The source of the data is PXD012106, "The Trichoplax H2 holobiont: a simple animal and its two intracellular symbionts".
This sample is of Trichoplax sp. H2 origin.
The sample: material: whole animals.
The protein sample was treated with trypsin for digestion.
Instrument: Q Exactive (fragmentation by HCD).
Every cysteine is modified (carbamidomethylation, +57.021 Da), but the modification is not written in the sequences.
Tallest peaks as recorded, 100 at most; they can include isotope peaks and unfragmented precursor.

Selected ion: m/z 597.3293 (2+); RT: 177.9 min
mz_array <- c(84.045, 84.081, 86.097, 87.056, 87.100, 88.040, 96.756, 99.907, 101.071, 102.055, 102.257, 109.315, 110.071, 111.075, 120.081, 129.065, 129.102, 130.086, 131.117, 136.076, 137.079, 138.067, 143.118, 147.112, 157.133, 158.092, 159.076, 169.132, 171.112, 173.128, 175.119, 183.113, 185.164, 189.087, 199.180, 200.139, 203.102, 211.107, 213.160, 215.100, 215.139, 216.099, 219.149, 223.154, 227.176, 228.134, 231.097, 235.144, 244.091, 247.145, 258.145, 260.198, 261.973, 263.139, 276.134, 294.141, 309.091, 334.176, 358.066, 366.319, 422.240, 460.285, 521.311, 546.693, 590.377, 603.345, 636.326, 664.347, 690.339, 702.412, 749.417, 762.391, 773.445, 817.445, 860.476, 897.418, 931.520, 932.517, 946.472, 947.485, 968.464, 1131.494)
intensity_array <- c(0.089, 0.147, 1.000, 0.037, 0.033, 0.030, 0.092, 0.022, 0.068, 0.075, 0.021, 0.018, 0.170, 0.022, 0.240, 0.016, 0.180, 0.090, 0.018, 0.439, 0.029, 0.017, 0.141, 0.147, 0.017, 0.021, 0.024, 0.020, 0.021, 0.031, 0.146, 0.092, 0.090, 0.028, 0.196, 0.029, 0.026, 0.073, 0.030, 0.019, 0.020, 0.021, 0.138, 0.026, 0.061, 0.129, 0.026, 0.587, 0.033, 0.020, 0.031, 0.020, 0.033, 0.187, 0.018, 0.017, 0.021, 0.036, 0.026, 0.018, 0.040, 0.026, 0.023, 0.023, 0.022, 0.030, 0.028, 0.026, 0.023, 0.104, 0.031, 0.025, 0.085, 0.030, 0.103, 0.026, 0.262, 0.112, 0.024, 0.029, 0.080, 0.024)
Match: YVASAVSELVR [firm]
Modifications: none; Monoisotopic mass: 1192.6452 Da; Matched intensity: 55%; Bond coverage: 6 of 10; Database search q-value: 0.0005; Source protein: FERM domain-containing protein (TRIADDRAFT_19795, B3RHY4); Position in protein: 2167-2177; Order not fixed by the main ion series: Y1-V2, S7-V10
Marked peaks: imm E-H2O = 84.045, imm L/I = 86.097, imm L/I 13C = 87.100, imm E = 102.055, imm Y = 136.076, imm Y 13C = 137.079, int(VA-CO) = 143.118, y1-NH3 = 158.092, int(AS) = 159.076, int(VA) = 171.112, y1 = 175.119, int(LV-CO) = 185.164, int(LV) = 213.160, a2 = 235.144, int(VAS) = 258.145, b2 = 263.139, b3 = 334.176, y5 = 603.345, y6 = 702.412, y7 = 773.445, y8 = 860.476, y9 = 931.520, y9 13C = 932.517